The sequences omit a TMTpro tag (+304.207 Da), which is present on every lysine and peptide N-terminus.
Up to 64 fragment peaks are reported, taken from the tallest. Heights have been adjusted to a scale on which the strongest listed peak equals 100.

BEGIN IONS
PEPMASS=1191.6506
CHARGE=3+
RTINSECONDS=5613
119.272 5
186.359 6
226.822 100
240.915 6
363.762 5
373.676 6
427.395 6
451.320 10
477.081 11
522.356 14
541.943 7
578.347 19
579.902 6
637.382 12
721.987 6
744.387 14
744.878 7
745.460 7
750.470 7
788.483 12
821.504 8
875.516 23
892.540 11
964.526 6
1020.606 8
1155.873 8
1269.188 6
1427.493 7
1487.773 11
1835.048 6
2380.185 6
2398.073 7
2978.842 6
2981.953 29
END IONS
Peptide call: TATPLSPNSANELGAGIVNAEAAVQAAIDAK
Conf.: fairly confident, 90%
PTMs: only the fixed ones
Calculated monoisotopic mass: 3571.9343 Da
Mass error: -1.2 ppm
Share of listed intensity explained: 33%
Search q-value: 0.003
Protein: Serine protease, subtilase family (Bd2269, Q6MKV8)
Ions assigned: 451.320 [y(1)] | 522.356 [y(2)] | 578.347 [b(3)] | 637.382 [y(3)] | 750.470 [y(4)] | 788.483 [b(5)] | 821.504 [y(5)] | 875.516 [b(6)] | 892.540 [y(6)] | 1020.606 [y(7)] | 1487.773 [b(12)]

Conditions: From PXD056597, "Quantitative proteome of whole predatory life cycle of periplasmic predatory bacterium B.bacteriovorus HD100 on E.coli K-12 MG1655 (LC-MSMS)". Sample: Bdellovibrio bacteriovorus HD100. Conditions of this sample: strain: HD100 and K-12 MG1655; material: cell pellet; genotype: wild type; medium: Ca/HEPES buffer. Cleavage enzyme: trypsin. MS used: Orbitrap Fusion Lumos.